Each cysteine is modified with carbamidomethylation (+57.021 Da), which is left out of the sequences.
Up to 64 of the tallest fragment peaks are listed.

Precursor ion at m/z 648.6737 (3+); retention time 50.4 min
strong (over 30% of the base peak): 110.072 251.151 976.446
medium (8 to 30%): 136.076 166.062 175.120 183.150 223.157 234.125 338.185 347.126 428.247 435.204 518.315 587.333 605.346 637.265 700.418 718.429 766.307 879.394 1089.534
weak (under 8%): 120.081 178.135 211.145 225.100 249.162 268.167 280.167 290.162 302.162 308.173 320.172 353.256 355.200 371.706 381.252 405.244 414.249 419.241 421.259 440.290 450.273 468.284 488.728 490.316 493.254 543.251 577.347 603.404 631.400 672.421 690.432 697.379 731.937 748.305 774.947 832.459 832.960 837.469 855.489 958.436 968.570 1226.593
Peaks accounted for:
y1 +R	175.120
y3 +ME	435.204
y5 +SD	637.265
y6 +E	766.307
y7 +L	879.394
y8 +P	976.446
y8 2+	488.728
y9 +I	1089.534
y10 +H	1226.593
b2 +IH	251.151
b3 +S	338.185
b6 +PLG	605.346
b7 +I	718.429
b8 +H	855.489
b8 2+	428.247
b9 +I	968.570
y6-H2O	748.305
y8-H2O	958.436
b3-H2O	320.172
b6-H2O	587.333
b7-H2O	700.418
b8-H2O	837.469
b8-H2O 2+	419.241
a2	223.157
a6	577.347
a7	690.432
internal PL-CO	183.150
internal PL	211.145
internal HS	225.100
internal PLG	268.167
internal GIH	308.173
internal SPLG	355.200
internal PLGI	381.252
internal LGIH	421.259
internal PLGIH	518.315
internal PLGIHI	631.400
imm(H)	110.072
Interpretation: IHSPLGIHIPLESDMER, almost certain
Chemical formula: C85H138N24O26S
Monoisotopic mass: 1942.9935 Da
Protein's organism: Homo sapiens
Precursor neutral mass: 1942.999 Da
Residues the ladder does not order: I1-H2, P4-G6, S13-D14, M15-E16

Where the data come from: Species sampled: Homo sapiens. These are HCD spectra.